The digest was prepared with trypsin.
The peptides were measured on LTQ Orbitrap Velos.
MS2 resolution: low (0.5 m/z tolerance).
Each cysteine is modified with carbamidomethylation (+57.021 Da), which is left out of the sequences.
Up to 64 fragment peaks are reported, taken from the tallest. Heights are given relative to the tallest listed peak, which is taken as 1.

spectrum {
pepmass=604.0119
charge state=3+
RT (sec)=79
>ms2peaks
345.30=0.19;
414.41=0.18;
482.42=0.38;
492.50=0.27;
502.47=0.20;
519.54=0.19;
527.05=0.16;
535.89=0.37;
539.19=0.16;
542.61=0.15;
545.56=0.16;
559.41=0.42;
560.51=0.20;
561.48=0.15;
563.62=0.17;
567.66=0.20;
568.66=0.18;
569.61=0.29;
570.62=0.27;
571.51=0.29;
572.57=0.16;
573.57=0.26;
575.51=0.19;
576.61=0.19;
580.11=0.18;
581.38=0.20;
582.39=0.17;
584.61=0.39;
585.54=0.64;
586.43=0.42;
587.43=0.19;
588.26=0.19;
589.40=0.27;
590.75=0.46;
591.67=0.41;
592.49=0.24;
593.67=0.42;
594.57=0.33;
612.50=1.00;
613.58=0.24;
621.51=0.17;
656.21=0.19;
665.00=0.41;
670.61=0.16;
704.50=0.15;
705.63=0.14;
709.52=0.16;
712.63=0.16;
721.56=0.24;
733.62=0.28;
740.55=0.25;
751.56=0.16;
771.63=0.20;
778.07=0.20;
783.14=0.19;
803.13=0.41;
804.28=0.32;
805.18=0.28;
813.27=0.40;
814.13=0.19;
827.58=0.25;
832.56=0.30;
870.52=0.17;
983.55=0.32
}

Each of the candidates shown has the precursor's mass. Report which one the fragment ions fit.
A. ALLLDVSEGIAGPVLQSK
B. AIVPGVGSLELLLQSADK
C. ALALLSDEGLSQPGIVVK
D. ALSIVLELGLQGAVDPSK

Answer: C, ALALLSDEGLSQPGIVVK. Looking at matched b and y ions, we get 3 for A, 2 for B, 15 for C and 3 for D.

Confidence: 99%
Fragment assignments: y3 at 345.30, b5 at 482.42, b10^2 at 492.50, b11^2 at 535.89, y6 at 612.50, y6 iso1 at 613.58, y12^2 at 621.51, y13^2 at 665.00, y14^2 at 721.56, b15^2 at 733.62, y7 at 740.55, y15^2 at 778.07, b16^2 at 783.14, b8 or y16^2 at 813.27, y8 at 827.58, b17^2 at 832.56, b9 at 870.52, b10 at 983.55